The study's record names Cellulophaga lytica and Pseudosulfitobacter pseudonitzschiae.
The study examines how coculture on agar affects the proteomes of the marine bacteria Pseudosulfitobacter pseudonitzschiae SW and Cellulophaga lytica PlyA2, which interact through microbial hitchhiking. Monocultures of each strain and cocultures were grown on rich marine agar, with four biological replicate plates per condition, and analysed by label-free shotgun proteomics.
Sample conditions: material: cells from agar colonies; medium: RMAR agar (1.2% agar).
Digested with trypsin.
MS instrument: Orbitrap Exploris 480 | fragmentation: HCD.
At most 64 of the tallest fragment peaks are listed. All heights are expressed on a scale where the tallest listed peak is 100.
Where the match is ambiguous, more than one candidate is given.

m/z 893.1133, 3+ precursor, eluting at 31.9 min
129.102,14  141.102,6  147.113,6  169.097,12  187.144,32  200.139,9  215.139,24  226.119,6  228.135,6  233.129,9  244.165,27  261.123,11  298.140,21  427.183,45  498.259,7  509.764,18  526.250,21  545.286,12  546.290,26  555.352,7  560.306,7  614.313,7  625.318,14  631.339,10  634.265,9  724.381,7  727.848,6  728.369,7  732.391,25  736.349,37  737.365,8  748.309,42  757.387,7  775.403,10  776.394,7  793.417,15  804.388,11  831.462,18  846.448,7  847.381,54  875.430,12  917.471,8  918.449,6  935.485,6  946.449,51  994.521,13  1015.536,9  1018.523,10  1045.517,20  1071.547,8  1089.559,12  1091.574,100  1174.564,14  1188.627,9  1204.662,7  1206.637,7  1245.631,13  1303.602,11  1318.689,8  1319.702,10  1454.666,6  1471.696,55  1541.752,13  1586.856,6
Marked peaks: y1 (147.11), y5 (634.27), y6 (748.31), y7 (847.38), y8 (946.45), y9 (1045.52), y10 (1174.56), y11 (1303.60), y13 (1471.70), y13++ (736.35), b2 (215.14), b7 (793.42), b9 (935.49), b12 (1206.64), y1-H2O (129.10), y13-NH3 (1454.67), b7-H2O (775.40), b9-H2O (917.47), b9-NH3 (918.45), b10-H2O (1018.52), b11-H2O (1089.56), b12-H2O (1188.63), a2 (187.14), PA-CO internal (141.10), PA internal (169.10), PAE internal (298.14), PAEE internal (427.18), PAEEV internal (526.25), PAEEVV internal (625.32)
Matches:
#1 TIYTNTVAATAVPAEEVVVNNDEEK [firm]
Modified residues: none; Molecular formula: C115H185N29O44; Calculated monoisotopic mass: 2676.3130 Da; Bonds covered: 12 of 24; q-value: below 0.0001; Measured neutral mass: 2676.318 Da
Probably mixed in: AKIELSSSAQTEINLPYVTATASGPK, charge 3, m/z 892.81; its peaks: b2 (200.14), y2 (244.17), b5 (555.35), y6 (560.31), y7 (631.34), y8 (732.39), y9 (831.46), y10 (994.52), b10 (1015.54), y11 (1091.57), y12 (1204.66), b12 (1245.63)